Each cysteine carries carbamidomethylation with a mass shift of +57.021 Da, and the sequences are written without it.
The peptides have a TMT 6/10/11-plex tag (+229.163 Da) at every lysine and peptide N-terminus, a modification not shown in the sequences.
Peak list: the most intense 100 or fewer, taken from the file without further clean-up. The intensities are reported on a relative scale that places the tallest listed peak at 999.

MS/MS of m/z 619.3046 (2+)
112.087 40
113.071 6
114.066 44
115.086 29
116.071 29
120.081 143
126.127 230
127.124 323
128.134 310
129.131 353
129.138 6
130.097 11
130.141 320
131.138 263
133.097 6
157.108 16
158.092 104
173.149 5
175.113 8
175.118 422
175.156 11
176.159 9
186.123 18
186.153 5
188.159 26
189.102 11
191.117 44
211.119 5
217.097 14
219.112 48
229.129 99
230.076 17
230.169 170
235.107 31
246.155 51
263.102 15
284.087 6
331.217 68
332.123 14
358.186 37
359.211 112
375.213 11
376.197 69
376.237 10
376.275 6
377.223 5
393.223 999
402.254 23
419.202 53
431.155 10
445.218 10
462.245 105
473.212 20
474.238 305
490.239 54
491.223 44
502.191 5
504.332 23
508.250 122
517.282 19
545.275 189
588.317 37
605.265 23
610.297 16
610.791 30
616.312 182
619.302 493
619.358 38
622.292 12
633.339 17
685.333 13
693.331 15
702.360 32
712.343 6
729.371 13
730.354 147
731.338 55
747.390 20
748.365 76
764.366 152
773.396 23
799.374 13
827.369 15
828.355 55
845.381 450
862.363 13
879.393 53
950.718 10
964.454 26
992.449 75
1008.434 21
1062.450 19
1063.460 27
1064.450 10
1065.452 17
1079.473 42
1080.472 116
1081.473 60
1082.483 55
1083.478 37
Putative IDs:
1. EDAANN(+0.98)FAR (confidence 99%)
Mods: deamidation on N6
Elemental formula: C49[13C]4H81N14[15N]O19
Calculated monoisotopic mass: 1236.5938 Da
Matched intensity: 85%
Backbone bonds with an ion: 8 of 8
Observed mass: 1236.595 Da
Ion assignments: y1 at 175.118; y2 at 246.155; y3 at 393.223; y4 at 508.250; y5 at 622.292; y6 at 693.331; y7 at 764.366; y8 at 879.393; b1 at 359.211; b2 at 474.238; b3 at 545.275; b4 at 616.312; b5 at 730.354; b6 at 845.381; b7 at 992.449; y1-H2O at 157.108; y1-NH3 at 158.092; y2-NH3 at 229.129; y3-H2O at 375.213; y3-NH3 at 376.197; y4-H2O at 490.239; y4-NH3 at 491.223; y5-NH3 at 605.265; y8-NH3 at 862.363; b5-H2O at 712.343; b6-H2O at 827.369; b6-NH3 at 828.355; a1 at 331.217; a3 at 517.282; a4 at 588.317; a5 at 702.360; a7 at 964.454; precursor-H2O^2 at 610.297; precursor-NH3^2 at 610.791; precursor^2 at 619.302; int FA-CO at 191.117; int FA at 219.112; int NN(+0.98) at 230.076; int N(+0.98)F-CO at 235.107; int N(+0.98)F at 263.102; Imm-R-NH3 at 112.087; Imm-F at 120.081; cleaved tag at 230.169; reporter ion at 126.127; reporter ion at 127.124; reporter ion at 128.134; reporter ion at 129.131; reporter ion at 129.138; reporter ion at 130.141; reporter ion at 131.138

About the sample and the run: The sample originates from Chlamydomonas reinhardtii. Conditions of this sample: method: TMT 6-plex, Q Exactive Plus. Protease used: trypsin. Fragmentation: HCD.